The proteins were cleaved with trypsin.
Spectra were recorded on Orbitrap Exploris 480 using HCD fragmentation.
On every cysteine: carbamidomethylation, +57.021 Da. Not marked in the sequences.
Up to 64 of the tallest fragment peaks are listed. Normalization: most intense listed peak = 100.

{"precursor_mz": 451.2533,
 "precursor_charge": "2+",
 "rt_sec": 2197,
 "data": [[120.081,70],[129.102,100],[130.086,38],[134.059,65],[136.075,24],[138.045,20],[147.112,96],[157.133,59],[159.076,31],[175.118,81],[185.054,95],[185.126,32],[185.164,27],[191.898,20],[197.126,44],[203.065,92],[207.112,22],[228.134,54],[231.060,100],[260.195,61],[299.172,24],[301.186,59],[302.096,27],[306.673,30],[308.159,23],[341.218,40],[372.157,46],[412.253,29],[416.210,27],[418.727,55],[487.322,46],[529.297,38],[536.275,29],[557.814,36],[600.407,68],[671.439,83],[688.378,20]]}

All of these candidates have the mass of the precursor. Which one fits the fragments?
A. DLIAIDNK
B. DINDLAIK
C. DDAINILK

Best fit: C

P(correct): 0.99
Annotation:
* 231.060 = b2
* 129.102 = y1-H2O
* 147.112 = y1
* 203.065 = a2
* 671.439 = y6
* 600.407 = y5
* 260.195 = y2
* 487.322 = y4
* 341.218 = int(INI)
* 130.086 = y1-NH3
* 412.253 = int(AINI)
* 302.096 = b3
* 299.172 = int(AIN)